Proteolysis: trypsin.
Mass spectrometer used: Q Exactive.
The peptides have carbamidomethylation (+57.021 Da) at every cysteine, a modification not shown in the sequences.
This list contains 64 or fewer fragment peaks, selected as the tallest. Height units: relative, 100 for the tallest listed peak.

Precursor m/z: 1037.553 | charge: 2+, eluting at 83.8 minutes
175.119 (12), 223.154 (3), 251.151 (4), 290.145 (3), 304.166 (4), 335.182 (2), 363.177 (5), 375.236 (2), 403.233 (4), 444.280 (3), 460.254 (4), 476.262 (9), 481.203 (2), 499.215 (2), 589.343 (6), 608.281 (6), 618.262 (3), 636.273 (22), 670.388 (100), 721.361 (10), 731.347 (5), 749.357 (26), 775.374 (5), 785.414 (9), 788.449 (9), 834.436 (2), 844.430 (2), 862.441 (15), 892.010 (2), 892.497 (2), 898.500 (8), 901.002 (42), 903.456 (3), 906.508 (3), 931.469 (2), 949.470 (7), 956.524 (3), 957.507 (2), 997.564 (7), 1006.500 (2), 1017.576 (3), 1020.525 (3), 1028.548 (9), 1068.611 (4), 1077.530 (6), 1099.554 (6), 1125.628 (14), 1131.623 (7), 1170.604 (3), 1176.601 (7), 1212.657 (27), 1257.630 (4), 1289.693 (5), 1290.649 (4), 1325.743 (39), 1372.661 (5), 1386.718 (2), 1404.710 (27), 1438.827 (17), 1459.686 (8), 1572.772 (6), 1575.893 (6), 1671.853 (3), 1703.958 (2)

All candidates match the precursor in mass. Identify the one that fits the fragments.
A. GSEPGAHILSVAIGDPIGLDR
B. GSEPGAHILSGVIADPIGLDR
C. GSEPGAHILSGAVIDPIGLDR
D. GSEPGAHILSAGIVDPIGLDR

C = GSEPGAHILSGAVIDPIGLDR. How many b and y ions does each candidate match? 22 for A, 24 for B, 28 for C and 25 for D.

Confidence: 0.99
Annotated peaks: y1 = 175.119; y2 = 290.145; y3 = 403.233; y4 = 460.254; y6 = 670.388; y7 = 785.414; y8 = 898.500; y9 = 997.564; y10 = 1068.611; y11 = 1125.628; y12 = 1212.657; y13 = 1325.743; y14 = 1438.827; y15 = 1575.893; y15++ = 788.449; y17 = 1703.958; y18++ = 901.002; b6 = 499.215; b7 = 636.273; b8 = 749.357; b9 = 862.441; b10 = 949.470; b11 = 1006.500; b12 = 1077.530; b13 = 1176.601; b14 = 1289.693; b15 = 1404.710; b18 = 1671.853; y18-NH3++ = 892.497; y19-H2O++ = 956.524; b6-H2O = 481.203; b7-H2O = 618.262; b8-H2O = 731.347; b9-H2O = 844.430; b10-H2O = 931.469; a7 = 608.281; a8 = 721.361; precursor-H2O++ = 1028.548; internal-HI-CO = 223.154; internal-HI = 251.151; internal-PGAH = 363.177; internal-PGAHI = 476.262; internal-PGAHIL = 589.343